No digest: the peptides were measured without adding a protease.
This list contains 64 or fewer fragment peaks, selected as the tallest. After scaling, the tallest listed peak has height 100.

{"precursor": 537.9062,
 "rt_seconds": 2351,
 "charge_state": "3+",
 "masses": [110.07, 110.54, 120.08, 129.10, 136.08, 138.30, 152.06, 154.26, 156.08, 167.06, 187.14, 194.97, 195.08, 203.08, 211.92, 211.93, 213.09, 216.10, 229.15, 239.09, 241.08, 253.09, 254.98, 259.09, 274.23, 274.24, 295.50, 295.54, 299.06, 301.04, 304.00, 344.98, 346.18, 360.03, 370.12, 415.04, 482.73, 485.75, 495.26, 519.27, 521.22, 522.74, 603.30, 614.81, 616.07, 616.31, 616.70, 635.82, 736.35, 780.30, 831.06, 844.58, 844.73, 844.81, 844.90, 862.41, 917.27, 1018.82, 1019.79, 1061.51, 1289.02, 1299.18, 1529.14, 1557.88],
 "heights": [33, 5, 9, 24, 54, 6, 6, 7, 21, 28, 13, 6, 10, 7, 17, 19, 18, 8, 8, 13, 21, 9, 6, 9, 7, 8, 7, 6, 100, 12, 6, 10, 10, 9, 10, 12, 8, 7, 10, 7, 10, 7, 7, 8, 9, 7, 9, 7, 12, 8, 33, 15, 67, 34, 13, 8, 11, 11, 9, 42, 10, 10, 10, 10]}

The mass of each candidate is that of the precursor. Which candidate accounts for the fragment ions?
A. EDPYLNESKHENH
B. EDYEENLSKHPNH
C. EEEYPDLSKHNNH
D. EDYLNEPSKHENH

It is C, EEEYPDLSKHNNH.

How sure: firm
Fragment ions: 136.08 -> Y immonium, 1061.51 -> y_9, 110.07 -> H immonium, 241.08 -> b_2-H2O, 156.08 -> y_1, 736.35 -> y_6, 521.22 -> y_4, 370.12 -> b_3-H2O, 259.09 -> b_2, 253.09 -> y_2-NH3, 482.73 -> y_8²⁺, 522.74 -> y_9-NH3²⁺